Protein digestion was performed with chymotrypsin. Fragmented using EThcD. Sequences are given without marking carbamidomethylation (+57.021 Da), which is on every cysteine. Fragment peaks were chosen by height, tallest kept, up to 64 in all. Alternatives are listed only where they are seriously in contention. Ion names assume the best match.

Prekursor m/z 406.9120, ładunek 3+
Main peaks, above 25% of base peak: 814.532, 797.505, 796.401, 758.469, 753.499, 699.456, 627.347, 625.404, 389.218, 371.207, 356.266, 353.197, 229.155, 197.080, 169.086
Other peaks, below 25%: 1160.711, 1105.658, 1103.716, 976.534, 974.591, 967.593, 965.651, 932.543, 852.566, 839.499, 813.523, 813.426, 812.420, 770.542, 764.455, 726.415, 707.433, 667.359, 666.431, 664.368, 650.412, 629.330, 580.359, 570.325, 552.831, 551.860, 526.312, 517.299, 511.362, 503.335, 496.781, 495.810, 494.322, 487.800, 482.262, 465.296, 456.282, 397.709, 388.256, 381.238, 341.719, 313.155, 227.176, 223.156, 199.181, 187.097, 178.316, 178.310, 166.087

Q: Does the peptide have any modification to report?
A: None.

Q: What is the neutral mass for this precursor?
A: Taking the proton mass 1.00728 off the m/z and then multiplying by 3 gives 1217.714 Da.

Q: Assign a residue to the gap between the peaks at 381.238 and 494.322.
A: The spacing of 113.084 matches leucine or isoleucine (L/I), whose residue mass is 113.084.

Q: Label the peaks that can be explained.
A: c6 (627.347); c10(2+) (552.831); c9 (967.593); z9 (976.534); c8 (839.499); c5 (570.325); a2 (199.181); y9(2+) (496.781); z6 (650.412); b2 (227.176); c7 (726.415); z4 (494.322); z7 (764.455); y6 (666.431); z3 (381.238); c4 (456.282)

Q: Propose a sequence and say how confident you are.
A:
1) IIDPNGVIKHL: 99%

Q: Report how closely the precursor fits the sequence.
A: m/z calculated: 406.9117. Resulting error: +0.8 ppm.

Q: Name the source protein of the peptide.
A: Thioredoxin-dependent peroxide reductase, mitochondrial (PRDX3, P30048), residues 188 to 198.

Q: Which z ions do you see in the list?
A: z3, z4, z6, z7 and z9.

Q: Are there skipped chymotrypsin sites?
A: The peptide contains none.